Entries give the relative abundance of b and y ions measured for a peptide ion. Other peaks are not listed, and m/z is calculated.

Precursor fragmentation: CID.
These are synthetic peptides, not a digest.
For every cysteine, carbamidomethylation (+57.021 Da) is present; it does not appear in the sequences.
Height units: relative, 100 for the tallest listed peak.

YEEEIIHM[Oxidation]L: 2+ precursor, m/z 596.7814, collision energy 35
```
265.144; 34.0 "y4^2"
279.137; 7.0 "y2"
293.113; 52.0 "b2"
416.196; 68.0 "y3"
422.156; 14.0 "b3"
450.728; 2.0 "y7^2"
457.716; 1.0 "b7^2"
515.250; 2.0 "y8^2"
529.280; 58.0 "y4"
531.234; 26.0 "b8^2"
551.198; 22.0 "b4"
642.364; 31.0 "y5"
664.282; 29.0 "b5"
771.407; 29.0 "y6"
777.367; 28.0 "b6"
900.450; 100.0 "y7"
914.425; 8.0 "b7"
1029.492; 4.0 "y8"
1061.461; 2.0 "b8"
```

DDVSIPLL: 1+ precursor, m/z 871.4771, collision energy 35
```
330.130; 5.0 "b3"
342.239; 100.0 "y3"
417.162; 3.8 "b4"
455.323; 3.8 "y4"
530.246; 51.3 "b5"
542.355; 5.0 "y5"
627.298; 5.0 "b6"
641.423; 2.5 "y6"
740.383; 27.5 "b7"
```

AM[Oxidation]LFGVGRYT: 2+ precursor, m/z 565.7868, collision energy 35
```
219.080; 24.0 "b2"
283.129; 11.0 "y2"
332.164; 36.0 "b3"
424.726; 11.0 "b8^2"
439.230; 11.0 "y3"
456.751; 6.0 "y8^2"
479.232; 37.0 "b4"
496.251; 95.0 "y4"
506.258; 56.0 "b9^2"
530.268; 10.0 "y9^2"
536.254; 12.0 "b5"
595.320; 18.0 "y5"
635.322; 54.0 "b6"
652.341; 100.0 "y6"
692.344; 6.0 "b7"
799.410; 77.0 "y7"
848.445; 23.0 "b8"
912.494; 73.0 "y8"
1011.508; 6.0 "b9"
```

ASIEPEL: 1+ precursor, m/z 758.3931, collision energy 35
```
261.145; 2.0 "y2"
358.197; 100.0 "y3"
401.203; 5.0 "b4"
487.240; 4.0 "y4"
498.256; 2.0 "b5"
600.324; 3.0 "y5"
627.298; 17.0 "b6"
687.356; 2.0 "y6"
```

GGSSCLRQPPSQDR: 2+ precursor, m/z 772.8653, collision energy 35
```
290.146; 3.0 "y2"
414.204; 1.0 "y7^2"
418.204; 2.0 "y3"
449.145; 5.0 "b5"
472.224; 3.0 "b9^2"
505.237; 4.0 "y4"
548.797; 2.0 "y9^2"
562.229; 3.0 "b6"
564.267; 2.0 "b11^2"
602.289; 13.0 "y5"
628.296; 3.0 "b12^2"
672.328; 3.0 "y11^2"
685.810; 2.0 "b13^2"
699.342; 100.0 "y6"
715.844; 7.0 "y12^2"
718.330; 43.0 "b7"
744.355; 2.0 "y13^2"
827.401; 18.0 "y7"
846.389; 58.0 "b8"
943.441; 7.0 "b9"
1096.586; 12.0 "y9"
1127.526; 4.0 "b11"
1255.585; 4.0 "b12"
1256.616; 5.0 "y10"
1370.612; 69.0 "b13"
```

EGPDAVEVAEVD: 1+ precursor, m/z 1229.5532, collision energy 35
```
470.188; 1.0 "b5"
569.257; 5.0 "b6"
661.304; 2.0 "y6"
698.299; 7.0 "b7"
797.368; 22.0 "b8"
868.405; 20.0 "b9"
997.447; 49.0 "b10"
1043.489; 3.0 "y10"
1096.516; 100.0 "b11"
```

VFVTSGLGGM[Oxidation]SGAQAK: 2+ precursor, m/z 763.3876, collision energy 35
```
247.144; 8.0 "b2"
346.208; 11.0 "y3"
417.246; 7.0 "y4"
447.260; 7.0 "b4"
474.267; 10.0 "y5"
534.292; 5.0 "b5"
540.261; 4.0 "y12^2"
561.299; 16.0 "y6"
591.314; 31.0 "b6"
640.319; 38.0 "y14^2"
704.398; 27.0 "b7"
708.334; 8.0 "y7"
713.853; 6.0 "y15^2"
818.441; 4.0 "b9"
822.377; 100.0 "y9"
935.461; 18.0 "y10"
965.476; 8.0 "b10"
992.483; 56.0 "y11"
1052.508; 5.0 "b11"
1079.515; 37.0 "y12"
1109.530; 3.0 "b12"
1180.563; 41.0 "y13"
1279.631; 7.0 "y14"
1308.625; 11.0 "b14"
1379.662; 9.0 "b15"
```

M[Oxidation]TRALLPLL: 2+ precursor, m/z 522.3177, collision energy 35
```
245.186; 2.0 "y2"
342.239; 74.0 "y3"
400.228; 41.0 "b7^2"
448.800; 2.0 "y8^2"
455.323; 8.0 "y4"
456.770; 61.0 "b8^2"
589.313; 8.0 "b5"
702.397; 100.0 "b6"
912.534; 6.0 "b8"
```

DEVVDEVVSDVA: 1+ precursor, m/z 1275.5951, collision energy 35
```
687.283; 2.0 "b6"
786.352; 10.0 "b7"
885.420; 17.0 "b8"
972.452; 9.0 "b9"
1087.479; 32.0 "b10"
1160.568; 1.0 "y11"
1186.547; 100.0 "b11"
```

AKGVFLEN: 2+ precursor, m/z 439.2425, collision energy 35
```
133.061; 13.0 "y1"
200.139; 10.0 "b2"
257.161; 1.0 "b3"
262.103; 15.0 "y2"
308.694; 1.0 "b6^2"
356.229; 83.0 "b4"
373.216; 5.0 "b7^2"
375.187; 22.0 "y3"
403.724; 3.0 "y7^2"
503.298; 26.0 "b5"
522.256; 100.0 "y4"
616.382; 35.0 "b6"
621.324; 1.0 "y5"
678.346; 19.0 "y6"
745.424; 67.0 "b7"
```

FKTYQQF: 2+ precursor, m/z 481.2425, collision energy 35
```
166.086; 54.3 "y1"
270.644; 2.2 "b4^2"
276.171; 100.0 "b2"
294.145; 38.0 "y2"
377.218; 6.5 "b3"
398.703; 87.0 "b6^2"
407.708; 53.3 "y6^2"
422.203; 16.3 "y3"
540.282; 18.5 "b4"
585.267; 9.8 "y4"
668.340; 47.8 "b5"
686.314; 93.5 "y5"
796.399; 82.6 "b6"
814.409; 12.0 "y6"
```

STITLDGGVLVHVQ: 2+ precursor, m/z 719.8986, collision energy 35
```
302.171; 1.0 "b3"
383.204; 7.0 "y3"
403.219; 2.0 "b4"
462.251; 1.0 "y9^2"
482.272; 4.0 "y4"
516.303; 2.0 "b5"
518.793; 1.0 "y10^2"
569.317; 2.0 "y11^2"
595.356; 11.0 "y5"
597.330; 3.0 "b12^2"
625.859; 3.0 "y12^2"
631.330; 100.0 "b6"
646.864; 15.0 "b13^2"
676.383; 2.0 "y13^2"
688.351; 5.0 "b7"
694.425; 3.0 "y6"
751.446; 4.0 "y7"
808.468; 7.0 "y8"
844.441; 4.0 "b9"
923.495; 12.0 "y9"
957.525; 2.0 "b10"
1036.579; 3.0 "y10"
1056.594; 5.0 "b11"
1137.626; 3.0 "y11"
1193.652; 1.0 "b12"
1292.721; 4.0 "b13"
```